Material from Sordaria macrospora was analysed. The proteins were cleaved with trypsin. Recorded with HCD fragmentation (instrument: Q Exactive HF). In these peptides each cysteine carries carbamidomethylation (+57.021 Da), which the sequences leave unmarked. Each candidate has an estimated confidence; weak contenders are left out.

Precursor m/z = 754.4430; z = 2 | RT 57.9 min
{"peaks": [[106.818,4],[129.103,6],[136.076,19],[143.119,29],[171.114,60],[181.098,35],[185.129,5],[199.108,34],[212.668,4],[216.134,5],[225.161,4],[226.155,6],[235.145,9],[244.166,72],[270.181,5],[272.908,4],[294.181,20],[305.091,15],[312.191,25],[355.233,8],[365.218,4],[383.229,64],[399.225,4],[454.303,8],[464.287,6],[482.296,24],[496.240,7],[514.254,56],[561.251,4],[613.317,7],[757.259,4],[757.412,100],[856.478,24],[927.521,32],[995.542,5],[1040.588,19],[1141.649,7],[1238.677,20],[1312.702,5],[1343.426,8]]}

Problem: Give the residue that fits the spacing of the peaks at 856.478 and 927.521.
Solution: The spacing of 71.043 matches alanine (A), whose residue mass is 71.037.

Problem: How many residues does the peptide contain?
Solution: 15 amino acid residues.

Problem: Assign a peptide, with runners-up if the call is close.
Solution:
1) GLVPTLAVPTVTDPK, 99%

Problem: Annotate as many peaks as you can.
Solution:
129.103  y1-H2O
143.119  a2
171.114  b2
181.098  internal PT-H2O
185.129  internal LA
199.108  internal PT
226.155  y2-H2O
244.166  y2
270.181  b3
294.181  internal PTL-H2O
312.191  internal PTL
383.229  internal PTLA
399.225  internal PTVT
482.296  internal PTLAV
514.254  internal PTVTD
757.412  y7
856.478  y8
927.521  y9
1040.588  y10
1141.649  y11

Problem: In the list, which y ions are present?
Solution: y2, y7, y8, y9, y10 and y11.

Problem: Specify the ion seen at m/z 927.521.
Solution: m/z 927.521 is due to y9, that is, the last 9 residues (AVPTVTDPK), charge 1+.

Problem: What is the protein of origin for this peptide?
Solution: Glutathione S-transferase (SMACR_01241, A0A8S8ZHI3), residues 125 to 139.

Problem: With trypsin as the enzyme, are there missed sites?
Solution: Count: 0.